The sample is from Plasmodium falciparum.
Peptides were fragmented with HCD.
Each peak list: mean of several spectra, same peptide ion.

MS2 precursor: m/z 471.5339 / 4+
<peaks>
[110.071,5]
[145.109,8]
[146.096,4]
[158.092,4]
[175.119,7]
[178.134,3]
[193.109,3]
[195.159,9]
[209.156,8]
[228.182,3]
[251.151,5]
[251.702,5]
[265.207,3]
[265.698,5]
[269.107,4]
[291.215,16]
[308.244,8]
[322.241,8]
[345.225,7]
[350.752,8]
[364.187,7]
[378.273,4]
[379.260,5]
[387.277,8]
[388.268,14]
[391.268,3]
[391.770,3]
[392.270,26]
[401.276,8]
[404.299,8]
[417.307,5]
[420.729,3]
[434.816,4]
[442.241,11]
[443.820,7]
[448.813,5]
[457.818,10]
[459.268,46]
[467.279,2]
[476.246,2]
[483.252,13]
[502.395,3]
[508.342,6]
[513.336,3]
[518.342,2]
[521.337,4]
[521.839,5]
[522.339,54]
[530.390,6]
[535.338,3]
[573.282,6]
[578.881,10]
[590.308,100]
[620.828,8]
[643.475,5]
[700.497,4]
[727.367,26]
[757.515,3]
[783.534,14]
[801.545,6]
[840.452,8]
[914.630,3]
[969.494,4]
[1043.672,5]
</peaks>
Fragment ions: 175.119 [y1 +R]; 345.225 [y3 +GL]; 459.268 [y4 +N]; 590.308 [y5 +M]; 727.367 [y6 +H]; 364.187 [y6 2+]; 840.452 [y7 +L]; 420.729 [y7 2+]; 969.494 [y8 +E]; 620.828 [y11 2+ +GTL]; 417.307 [b1 +(+144.10)-K(+144.10)]; 209.156 [b1 2+]; 530.390 [b2 +I]; 265.698 [b2 2+]; 643.475 [b3 +L]; 322.241 [b3 2+]; 700.497 [b4 +G]; 350.752 [b4 2+]; 801.545 [b5 +T]; 401.276 [b5 2+]; 914.630 [b6 +L]; 457.818 [b6 2+]; 1043.672 [b7 +E]; 522.339 [b7 2+]; 578.881 [b8 2+ +L]; 158.092 [y1-NH3]; 442.241 [y4-NH3]; 573.282 [y5-NH3]; 476.246 [y8-H2O 2+]; 783.534 [b5-H2O]; 392.270 [b5-H2O 2+]; 448.813 [b6-H2O 2+]; 513.336 [b7-H2O 2+]; 502.395 [a2]; 467.279 [precursor-NH3 4+]; 251.151 [internal LH]; 269.107 [internal HM]; 110.071 [Imm-H]; 145.109 [cleaved tag]
Putative IDs:
#1 (+144.10)-K(+144.10)ILGTLELHMNGLR (prob. 99%)
Modified residues: an iTRAQ 4-plex tag on the N-terminus and an iTRAQ 4-plex tag on K1
Chemical formula: C78[13C]6H147N23[15N]2O21S
Theoretical neutral mass: 1882.1066 Da
Backbone bonds with an ion: 12 of 13